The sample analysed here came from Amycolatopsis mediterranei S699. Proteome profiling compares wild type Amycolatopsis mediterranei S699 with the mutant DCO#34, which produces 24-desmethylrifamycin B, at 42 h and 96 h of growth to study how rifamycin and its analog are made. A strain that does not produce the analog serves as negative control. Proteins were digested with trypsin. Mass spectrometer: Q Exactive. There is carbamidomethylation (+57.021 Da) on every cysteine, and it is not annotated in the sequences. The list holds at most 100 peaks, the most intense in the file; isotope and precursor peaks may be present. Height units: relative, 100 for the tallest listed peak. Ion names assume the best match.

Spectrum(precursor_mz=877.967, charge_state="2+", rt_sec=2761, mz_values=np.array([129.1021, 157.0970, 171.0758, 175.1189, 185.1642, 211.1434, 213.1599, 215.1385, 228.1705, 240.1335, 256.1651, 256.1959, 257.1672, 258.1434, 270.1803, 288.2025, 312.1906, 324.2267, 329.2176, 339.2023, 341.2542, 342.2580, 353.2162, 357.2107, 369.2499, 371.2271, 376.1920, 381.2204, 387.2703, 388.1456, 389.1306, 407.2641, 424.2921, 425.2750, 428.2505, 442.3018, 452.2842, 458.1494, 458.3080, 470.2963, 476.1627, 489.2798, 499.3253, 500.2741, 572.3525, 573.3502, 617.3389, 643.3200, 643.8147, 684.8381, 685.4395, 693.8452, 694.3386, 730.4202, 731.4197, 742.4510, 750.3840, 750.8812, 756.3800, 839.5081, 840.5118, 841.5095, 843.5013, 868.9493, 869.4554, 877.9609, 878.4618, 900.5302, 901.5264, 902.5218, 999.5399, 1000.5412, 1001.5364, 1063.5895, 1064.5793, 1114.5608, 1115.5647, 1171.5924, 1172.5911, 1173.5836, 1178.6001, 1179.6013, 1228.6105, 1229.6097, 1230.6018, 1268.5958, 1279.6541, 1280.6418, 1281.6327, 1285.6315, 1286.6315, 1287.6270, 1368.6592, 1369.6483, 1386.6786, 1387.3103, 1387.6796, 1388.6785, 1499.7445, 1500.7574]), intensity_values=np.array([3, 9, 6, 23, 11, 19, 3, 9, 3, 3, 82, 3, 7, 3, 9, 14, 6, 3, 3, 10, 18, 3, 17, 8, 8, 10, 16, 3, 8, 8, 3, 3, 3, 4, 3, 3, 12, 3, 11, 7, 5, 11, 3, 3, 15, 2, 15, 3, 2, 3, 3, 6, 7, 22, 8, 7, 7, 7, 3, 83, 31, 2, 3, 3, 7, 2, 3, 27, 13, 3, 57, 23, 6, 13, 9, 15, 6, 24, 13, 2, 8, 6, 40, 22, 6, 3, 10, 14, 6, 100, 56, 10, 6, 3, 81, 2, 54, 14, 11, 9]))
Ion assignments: 129.1021: a2; 157.0970: b2; 175.1189: y1; 185.1642: internal VL-CO; 213.1599: internal VL; 215.1385: internal LT; 228.1705: a3; 256.1651: b3; 257.1672: b3 13C; 270.1803: internal GVL; 288.2025: y2; 341.2542: a4; 342.2580: a4 13C; 369.2499: b4; 371.2271: internal GVLT; 387.2703: y3; 442.3018: a5; 452.2842: b5-H2O; 458.3080: y4; 470.2963: b5; 500.2741: y9++; 572.3525: y5; 643.3200: y13++; 684.8381: y14-H2O++; 685.4395: y6; 693.8452: y14++; 742.4510: y7; 750.3840: y15++; 750.8812: y15++ 13C; 839.5081: y8; 840.5118: y8 13C; 841.5095: y8 13C2; 869.4554: precursor-NH3++; 877.9609: precursor++; 878.4618: precursor++ 13C; 999.5399: y9; 1000.5412: y9 13C; 1001.5364: y9 13C2; 1114.5608: y10; 1115.5647: y10 13C; 1171.5924: y11; 1172.5911: y11 13C; 1228.6105: y12; 1229.6097: y12 13C; 1268.5958: y13-NH3; 1285.6315: y13; 1286.6315: y13 13C; 1287.6270: y13 13C2; 1368.6592: b15; 1386.6786: y14; 1387.6796: y14 13C; 1388.6785: y14 13C2
Likeliest peptide: VGVLTGGGDCPGLNAVIR
Conf.: high, 99%
Modified residues: only the fixed ones; Theoretical neutral mass: 1753.9145 Da; Matched intensity: 73%; Species: Amycolatopsis mediterranei